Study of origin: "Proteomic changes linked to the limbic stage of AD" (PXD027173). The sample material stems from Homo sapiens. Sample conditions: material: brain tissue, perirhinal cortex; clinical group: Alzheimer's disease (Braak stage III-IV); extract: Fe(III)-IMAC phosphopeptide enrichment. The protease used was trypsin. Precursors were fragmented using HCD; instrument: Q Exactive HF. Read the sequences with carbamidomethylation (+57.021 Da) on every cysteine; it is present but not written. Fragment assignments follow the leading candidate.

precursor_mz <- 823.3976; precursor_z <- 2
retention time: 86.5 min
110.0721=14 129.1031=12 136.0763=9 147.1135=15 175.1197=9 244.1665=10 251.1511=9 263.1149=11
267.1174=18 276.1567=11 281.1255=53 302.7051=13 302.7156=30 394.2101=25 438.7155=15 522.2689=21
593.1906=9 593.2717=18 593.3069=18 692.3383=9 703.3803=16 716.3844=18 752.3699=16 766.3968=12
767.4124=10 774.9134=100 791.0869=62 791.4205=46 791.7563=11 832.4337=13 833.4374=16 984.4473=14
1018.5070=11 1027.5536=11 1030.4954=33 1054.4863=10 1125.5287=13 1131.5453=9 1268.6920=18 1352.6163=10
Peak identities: y1 +K at 147.1135; y2 +E at 276.1567; y6 at 716.3844; b2 +(ac)-TH at 281.1255; b3 +L at 394.2101; b4 +Q at 522.2689; b5 +A at 593.3069; y1-H2O at 129.1031; b2-H2O at 263.1149; b8-H3PO4 at 832.4337; immonium H at 110.0721
Matches:
1. (ac)-THLQAGLS(ph)PETLEK (confidence 50%)
2. (ac)-THLQAGLS(ph)PETIEK (confidence 50%)
Mass alone cannot separate the I and L versions.